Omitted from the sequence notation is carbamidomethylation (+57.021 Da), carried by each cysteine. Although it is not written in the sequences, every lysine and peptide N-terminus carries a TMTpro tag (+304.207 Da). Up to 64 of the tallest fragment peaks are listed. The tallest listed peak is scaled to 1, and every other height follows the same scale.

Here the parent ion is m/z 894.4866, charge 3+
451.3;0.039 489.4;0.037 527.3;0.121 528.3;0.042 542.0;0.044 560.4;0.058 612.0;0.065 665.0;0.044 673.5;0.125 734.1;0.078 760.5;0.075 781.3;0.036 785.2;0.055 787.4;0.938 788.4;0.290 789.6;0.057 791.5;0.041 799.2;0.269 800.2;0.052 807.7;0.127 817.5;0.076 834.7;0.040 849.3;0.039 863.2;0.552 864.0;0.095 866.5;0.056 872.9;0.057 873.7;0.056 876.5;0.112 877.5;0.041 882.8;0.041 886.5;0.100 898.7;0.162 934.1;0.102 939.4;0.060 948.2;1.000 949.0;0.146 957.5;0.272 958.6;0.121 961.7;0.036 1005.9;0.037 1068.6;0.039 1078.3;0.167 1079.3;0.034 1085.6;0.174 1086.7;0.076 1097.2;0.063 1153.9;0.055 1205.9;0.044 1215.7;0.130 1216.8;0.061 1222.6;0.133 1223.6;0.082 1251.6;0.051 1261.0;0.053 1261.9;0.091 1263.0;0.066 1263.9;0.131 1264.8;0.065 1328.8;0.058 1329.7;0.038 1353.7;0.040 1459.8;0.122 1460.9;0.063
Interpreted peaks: 527.3: y5, 787.4: y7, 886.5: y8, 957.5: y9, 1085.6: y10, 1222.6: y11, 612.0: y11++, 1353.7: y12, 734.1: y13++, 791.5: y14++, 961.7: y18++, 1097.2: y21++, 489.4: b2, 560.4: b3, 673.5: b4, 760.5: b5, 817.5: b6, 1215.7: b10, 1328.8: b11, 1459.8: b12, 799.2: b13++, 863.2: b14++, 898.7: b15++, 948.2: b16++, 1078.3: b18++, 1068.6: y10-NH3, 528.3: y5 M+1, 788.4: y7 M+1, 958.6: y9 M+1, 1086.7: y10 M+1, 1216.8: b10 M+1, 1223.6: y11 M+1, 1329.7: b11 M+1, 1460.9: b12 M+1
Interpretation: ALALSGPSVDLMHQAVPYPSAPR
Probability: 99%
Mods: only the fixed ones; Molecular formula: C114[13C]7H194N30[15N]2O34S; Calculated mass: 2680.4331 Da; Precursor mass error: +1.8 ppm; Matched intensity: 75%; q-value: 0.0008; Cleavage: one end was not made by the enzyme

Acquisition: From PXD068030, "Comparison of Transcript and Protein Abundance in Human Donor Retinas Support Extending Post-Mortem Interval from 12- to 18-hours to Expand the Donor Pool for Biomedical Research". The biological material was derived from Homo sapiens. Conditions of this sample: material: retina (macular punch inferior to fovea); mixed in multiplex: post-mortem interval 12 h and 18 h, 7 donors; fraction: high pH fraction 30% acetonitrile. Digestion enzyme: trypsin. Instrument and fragmentation method: Orbitrap Eclipse, CID. Fragment tolerance: 0.5 m/z.